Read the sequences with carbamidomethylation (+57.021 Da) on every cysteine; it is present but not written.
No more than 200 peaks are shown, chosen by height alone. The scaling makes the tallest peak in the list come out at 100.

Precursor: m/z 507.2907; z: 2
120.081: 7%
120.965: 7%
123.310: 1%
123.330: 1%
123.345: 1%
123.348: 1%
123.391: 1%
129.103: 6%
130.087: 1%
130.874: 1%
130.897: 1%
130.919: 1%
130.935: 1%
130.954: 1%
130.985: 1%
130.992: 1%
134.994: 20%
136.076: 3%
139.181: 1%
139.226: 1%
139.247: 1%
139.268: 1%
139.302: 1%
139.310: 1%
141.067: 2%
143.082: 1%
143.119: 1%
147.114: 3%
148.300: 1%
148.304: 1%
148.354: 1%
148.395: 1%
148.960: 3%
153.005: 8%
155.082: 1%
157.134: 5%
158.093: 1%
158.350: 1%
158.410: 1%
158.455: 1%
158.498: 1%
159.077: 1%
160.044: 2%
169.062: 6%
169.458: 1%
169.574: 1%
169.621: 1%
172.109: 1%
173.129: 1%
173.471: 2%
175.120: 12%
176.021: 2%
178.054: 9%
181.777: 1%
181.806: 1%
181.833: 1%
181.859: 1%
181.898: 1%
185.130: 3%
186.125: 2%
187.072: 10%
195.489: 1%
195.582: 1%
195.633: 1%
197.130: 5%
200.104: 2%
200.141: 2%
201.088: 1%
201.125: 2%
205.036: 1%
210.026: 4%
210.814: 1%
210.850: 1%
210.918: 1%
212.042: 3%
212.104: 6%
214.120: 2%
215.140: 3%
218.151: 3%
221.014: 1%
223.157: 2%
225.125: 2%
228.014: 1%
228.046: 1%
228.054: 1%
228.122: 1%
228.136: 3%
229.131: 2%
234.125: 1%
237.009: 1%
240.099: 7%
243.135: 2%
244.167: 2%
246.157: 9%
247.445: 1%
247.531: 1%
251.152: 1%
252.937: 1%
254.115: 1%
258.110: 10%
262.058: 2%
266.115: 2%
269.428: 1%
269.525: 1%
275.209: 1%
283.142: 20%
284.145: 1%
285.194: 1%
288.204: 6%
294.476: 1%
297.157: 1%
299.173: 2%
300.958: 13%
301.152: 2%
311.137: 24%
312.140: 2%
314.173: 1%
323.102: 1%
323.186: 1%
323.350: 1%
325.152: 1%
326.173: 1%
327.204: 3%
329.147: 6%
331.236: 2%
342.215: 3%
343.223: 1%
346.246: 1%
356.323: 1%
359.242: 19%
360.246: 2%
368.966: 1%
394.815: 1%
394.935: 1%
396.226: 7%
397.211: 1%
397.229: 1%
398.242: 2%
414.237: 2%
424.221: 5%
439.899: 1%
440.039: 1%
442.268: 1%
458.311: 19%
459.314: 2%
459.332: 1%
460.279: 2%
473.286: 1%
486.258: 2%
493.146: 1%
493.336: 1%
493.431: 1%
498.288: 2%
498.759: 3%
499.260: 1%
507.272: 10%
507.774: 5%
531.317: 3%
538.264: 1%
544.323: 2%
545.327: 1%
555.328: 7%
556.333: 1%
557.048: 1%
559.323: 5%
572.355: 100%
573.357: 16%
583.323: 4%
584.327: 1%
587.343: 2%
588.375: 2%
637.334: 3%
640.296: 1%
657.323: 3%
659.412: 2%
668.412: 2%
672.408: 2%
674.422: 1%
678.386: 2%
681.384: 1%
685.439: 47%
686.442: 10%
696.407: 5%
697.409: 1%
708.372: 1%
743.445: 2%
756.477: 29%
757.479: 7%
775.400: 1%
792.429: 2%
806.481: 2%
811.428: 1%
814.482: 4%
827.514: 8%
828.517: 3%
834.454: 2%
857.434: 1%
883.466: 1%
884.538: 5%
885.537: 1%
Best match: EGAAINVLAR, confident
Mods: none
Chemical formula: C43H76N14O14
Calculated mass: 1012.5665 Da
Mass error: +0.3 ppm
Explained intensity: 55%
Neutral mass: 1012.567 Da
Stretches of unproven order: none
Assigned peaks: {"143.082": "internal-AA", "157.134": "internal-AI-CO", "158.093": "y1-NH3", "159.077": "a2", "169.062": "b2-H2O", "175.120": "y1", "185.130": "internal-AI", "186.125": "internal-NV-CO", "187.072": "b2", "200.104": "internal-GAA", "200.141": "internal-IN-CO", "214.120": "internal-NV", "228.136": "internal-IN", "229.131": "y2-NH3", "240.099": "b3-H2O", "246.157": "y2", "258.110": "b3", "299.173": "internal-AIN", "301.152": "a4", "311.137": "b4-H2O", "312.140": "b4-H2O isotope", "327.204": "internal-INV", "329.147": "b4", "342.215": "y3-NH3", "343.223": "y6++", "359.242": "y3", "360.246": "y3 isotope", "398.242": "internal-AINV", "424.221": "b5-H2O", "458.311": "y4", "459.314": "y4 isotope", "498.288": "precursor-H2O++", "538.264": "b6-H2O", "555.328": "y5-NH3", "556.333": "y5-NH3 isotope", "572.355": "y5", "573.357": "y5 isotope", "637.334": "b7-H2O", "668.412": "y6-NH3", "685.439": "y6", "686.442": "y6 isotope", "756.477": "y7", "757.479": "y7 isotope", "827.514": "y8", "828.517": "y8 isotope", "884.538": "y9", "885.537": "y9 isotope"}

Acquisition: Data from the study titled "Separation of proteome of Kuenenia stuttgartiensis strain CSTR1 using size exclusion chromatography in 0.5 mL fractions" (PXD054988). This one is from Candidatus Kuenenia stuttgartensis. Recorded for this sample: run type: fraction series; strain: CSTR1; material: cell extract; extract: size exclusion fraction F18 (0.5 mL); fraction: F18. Proteolysis: trypsin. Spectra were recorded on Orbitrap Fusion using HCD fragmentation.